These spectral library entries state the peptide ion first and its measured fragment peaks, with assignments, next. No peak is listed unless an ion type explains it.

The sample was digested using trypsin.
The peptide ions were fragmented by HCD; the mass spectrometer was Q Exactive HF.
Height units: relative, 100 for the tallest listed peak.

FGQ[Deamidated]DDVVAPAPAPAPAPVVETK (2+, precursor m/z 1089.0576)
120.080 15 F immonium
129.102 9 y1-H2O
141.102 11 internal AP-CO
147.112 7 y1
169.096 21 internal AP
187.071 10 internal GQ[Deamidated]
205.096 12 b2
240.133 6 internal APA
248.160 9 y2
266.148 8 internal PAP
296.196 5 internal PVV
302.097 8 internal GQ[Deamidated]D
314.169 7 internal DVV
330.128 21 internal DDV
334.139 11 b3
337.186 27 internal APAP
359.189 6 y3-H2O
365.217 6 internal PAPV
385.206 5 internal DVVA
417.122 13 internal GQ[Deamidated]DD
449.164 23 b4
464.284 7 internal PAPVV
476.270 10 y4
505.273 16 internal PAPAPA
546.179 17 b5-H2O
564.193 23 b5
635.264 14 a6
645.248 14 b6-H2O
663.259 18 b6
672.390 34 y6
762.331 6 b7
805.368 5 a8
833.361 7 b8
840.479 45 y8
1008.566 53 y10
1176.656 70 y12
1247.695 10 y13
1344.746 100 y14
1415.780 30 y15
P(correct): 98%